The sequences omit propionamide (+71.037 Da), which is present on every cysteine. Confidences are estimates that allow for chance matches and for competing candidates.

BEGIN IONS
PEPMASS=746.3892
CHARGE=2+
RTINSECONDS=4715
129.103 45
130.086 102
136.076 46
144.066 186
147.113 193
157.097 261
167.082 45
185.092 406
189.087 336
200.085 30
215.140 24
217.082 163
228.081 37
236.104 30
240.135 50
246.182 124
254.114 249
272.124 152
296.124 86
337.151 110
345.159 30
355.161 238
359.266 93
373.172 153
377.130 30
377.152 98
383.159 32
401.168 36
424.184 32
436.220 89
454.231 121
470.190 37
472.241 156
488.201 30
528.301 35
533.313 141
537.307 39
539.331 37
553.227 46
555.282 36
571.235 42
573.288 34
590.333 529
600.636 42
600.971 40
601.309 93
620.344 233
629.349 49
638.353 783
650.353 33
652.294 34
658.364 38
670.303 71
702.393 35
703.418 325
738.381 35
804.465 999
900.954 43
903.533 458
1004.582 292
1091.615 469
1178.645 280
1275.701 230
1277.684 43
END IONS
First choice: DTPSSTVTLGCLVK
Probability: 99%
Other contenders: none
Modifications: only the fixed ones | Elemental formula: C63H110N16O23S | Error: -0.8 ppm | Share of listed intensity explained: 80% | Bond coverage: 12 of 13 | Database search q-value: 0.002 | Specificity: one end was not made by the enzyme | Residues the ladder does not order: D1-T2
Peak assignments:
y1-H2O: 129.103
y1-NH3: 130.086
y1: 147.113
PS-CO internal: 157.097
PS-H2O internal: 167.082
PS internal: 185.092
a2: 189.087
TL internal: 215.140
b2: 217.082
y2: 246.182
PSS-H2O internal: 254.114
PSS internal: 272.124
b3-H2O: 296.124
LGC internal: 345.159
y3: 359.266
a4: 373.172
b4-H2O: 383.159
b4: 401.168
b5-H2O: 470.190
PSSTV internal: 472.241
b5: 488.201
y4: 533.313
y10-H2O 2+: 537.307
b6-H2O: 571.235
PSSTVT internal: 573.288
y5: 590.333
y12-H2O 2+: 629.349
y12 2+: 638.353
b7-H2O: 670.303
y6: 703.418
y7: 804.465
y8: 903.533
y9: 1004.582
y10: 1091.615
y11: 1178.645
y12: 1275.701

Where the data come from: Sample species: Homo sapiens. The sample: strain: LX-2; material: cell lysate; treatment: TGF-β1. The peptides come from proteins digested with trypsin. Spectra were acquired by HCD fragmentation; the instrument was Q Exactive.